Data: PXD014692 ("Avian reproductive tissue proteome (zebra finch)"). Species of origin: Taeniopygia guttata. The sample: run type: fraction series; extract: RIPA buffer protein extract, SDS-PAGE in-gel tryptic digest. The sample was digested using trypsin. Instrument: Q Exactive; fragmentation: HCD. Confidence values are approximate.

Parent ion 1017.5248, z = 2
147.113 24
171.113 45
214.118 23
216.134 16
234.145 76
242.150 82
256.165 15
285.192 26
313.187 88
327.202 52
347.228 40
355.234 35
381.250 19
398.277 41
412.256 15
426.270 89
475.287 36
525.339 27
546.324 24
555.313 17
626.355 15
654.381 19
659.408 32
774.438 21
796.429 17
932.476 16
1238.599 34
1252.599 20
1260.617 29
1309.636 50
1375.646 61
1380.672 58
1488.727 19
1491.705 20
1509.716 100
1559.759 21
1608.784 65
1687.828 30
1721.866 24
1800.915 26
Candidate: VAAALVEAANNVDDLAGALSK with a sodium ion in place of a proton (+21.982 Da) (unlocalised)
Probability correct: 90%
Alternatives: none
Precursor neutral mass: 2033.035 Da
Marked peaks: 147.113: y1 +K; 234.145: y2 +S; 347.228: y3 +L; 475.287: y5 +GA; 546.324: y6 +A; 659.408: y7 +L; 774.438: y8 +D; 1238.599: y12; 1309.636: y13 +A; 1380.672: y14 +A; 1509.716: y15 +E; 1608.784: y16 +V; 1721.866: y17 +L; 932.476: y19^2 +AA; 171.113: b2 +VA; 242.150: b3 +A; 313.187: b4 +A; 426.270: b5 +L; 525.339: b6 +V; 654.381: b7 +E; 1260.617: b13; 1375.646: b14 +D; 1488.727: b15 +L; 1559.759: b16 +A; 1687.828: b18 +GA; 1800.915: b19 +L; 216.134: y2-H2O; 1491.705: y15-H2O; 285.192: a4; 398.277: a5; 214.118: int. NV; 256.165: int. AAL; 327.202: int. AAAL; 355.234: int. AALV